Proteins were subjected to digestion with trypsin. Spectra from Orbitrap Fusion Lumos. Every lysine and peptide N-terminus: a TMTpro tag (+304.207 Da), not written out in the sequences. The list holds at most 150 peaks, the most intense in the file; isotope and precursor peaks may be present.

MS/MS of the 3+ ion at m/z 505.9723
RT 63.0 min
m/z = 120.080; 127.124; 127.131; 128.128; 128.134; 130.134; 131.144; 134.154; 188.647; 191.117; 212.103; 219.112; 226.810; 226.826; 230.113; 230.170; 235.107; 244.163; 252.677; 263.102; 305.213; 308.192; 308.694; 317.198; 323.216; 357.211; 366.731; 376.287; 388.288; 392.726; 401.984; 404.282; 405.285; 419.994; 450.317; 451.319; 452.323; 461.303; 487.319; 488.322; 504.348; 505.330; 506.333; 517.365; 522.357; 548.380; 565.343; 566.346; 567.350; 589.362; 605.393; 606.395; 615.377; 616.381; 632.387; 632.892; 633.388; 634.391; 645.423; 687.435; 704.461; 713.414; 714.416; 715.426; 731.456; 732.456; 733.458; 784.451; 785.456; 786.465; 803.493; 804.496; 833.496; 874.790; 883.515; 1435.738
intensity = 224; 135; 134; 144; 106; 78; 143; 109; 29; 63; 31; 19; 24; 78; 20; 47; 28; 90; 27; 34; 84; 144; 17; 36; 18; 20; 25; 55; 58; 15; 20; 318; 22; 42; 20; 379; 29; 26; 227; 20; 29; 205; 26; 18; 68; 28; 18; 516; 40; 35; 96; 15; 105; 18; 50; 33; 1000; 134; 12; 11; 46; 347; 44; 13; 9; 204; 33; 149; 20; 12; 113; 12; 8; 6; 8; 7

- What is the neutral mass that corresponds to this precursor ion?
  1514.895 Da, the result of (m/z minus 1.00728) times 3.

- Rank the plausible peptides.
  VTQVAFDK
Assignment confidence: high
Other contenders: none close

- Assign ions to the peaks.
  633.388 -> b3 | 566.346 -> y2 | 451.319 -> y1 | 713.414 -> y3 | 404.282 -> b1 | 487.319 -> b2-18 | 120.080 -> Imm-F | 732.456 -> b4 | 784.451 -> y4 | 128.128 -> tag reporter | 131.144 -> tag reporter | 127.124 -> tag reporter | 634.391 -> b3 isotope | 127.131 -> tag reporter | 803.493 -> b5 | 134.154 -> tag reporter | 128.134 -> tag reporter | 615.377 -> b3-18 | 605.393 -> a3 | 305.213 -> whole tag | 130.134 -> tag reporter | 191.117 -> AF-28 internal | 376.287 -> a1 | 704.461 -> a4 | 714.416 -> y3 isotope | 567.350 -> y2 isotope | 263.102 -> FD internal | 733.458 -> b4 isotope | 212.103 -> TQ-18 internal | 452.323 -> y1 isotope | 235.107 -> FD-28 internal | 405.285 -> b1 isotope | 488.322 -> b2-18 isotope | 785.456 -> y4 isotope | 230.113 -> TQ internal | 357.211 -> y3^2 | 219.112 -> AF internal | 616.381 -> b3-18 isotope | 606.395 -> a3 isotope | 392.726 -> y4^2 | 786.465 -> y4 2nd isotope | 804.496 -> b5 isotope | 883.515 -> y5